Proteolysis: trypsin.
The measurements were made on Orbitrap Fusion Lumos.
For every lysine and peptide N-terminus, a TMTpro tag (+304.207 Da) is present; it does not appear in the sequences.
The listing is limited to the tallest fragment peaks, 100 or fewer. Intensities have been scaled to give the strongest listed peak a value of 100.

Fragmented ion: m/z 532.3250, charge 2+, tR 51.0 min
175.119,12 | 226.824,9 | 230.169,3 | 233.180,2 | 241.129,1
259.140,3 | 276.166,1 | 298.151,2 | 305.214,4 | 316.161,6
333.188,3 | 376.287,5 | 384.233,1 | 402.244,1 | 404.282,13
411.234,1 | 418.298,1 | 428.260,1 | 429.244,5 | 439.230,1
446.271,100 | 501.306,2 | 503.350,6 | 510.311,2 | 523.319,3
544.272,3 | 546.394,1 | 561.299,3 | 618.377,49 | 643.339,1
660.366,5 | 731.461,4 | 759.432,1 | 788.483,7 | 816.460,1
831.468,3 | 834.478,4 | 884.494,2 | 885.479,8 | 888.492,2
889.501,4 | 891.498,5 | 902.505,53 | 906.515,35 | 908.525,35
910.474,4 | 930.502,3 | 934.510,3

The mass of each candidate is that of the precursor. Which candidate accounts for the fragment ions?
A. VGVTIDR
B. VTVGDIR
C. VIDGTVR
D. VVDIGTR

VVDIGTR, choice D. Matched b and y ions by option: 3 for A, 3 for B, 3 for C and 11 for D.

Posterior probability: 0.99
Assignments: 175.119 -> y1, 276.166 -> y2, 333.188 -> y3, 446.271 -> y4, 561.299 -> y5, 660.366 -> y6, 404.282 -> b1, 503.350 -> b2, 618.377 -> b3, 731.461 -> b4, 788.483 -> b5, 259.140 -> y2-NH3, 316.161 -> y3-NH3, 428.260 -> y4-H2O, 429.244 -> y4-NH3, 544.272 -> y5-NH3, 643.339 -> y6-NH3, 376.287 -> a1, 523.319 -> p-H2O^2, 305.214 -> cleaved tag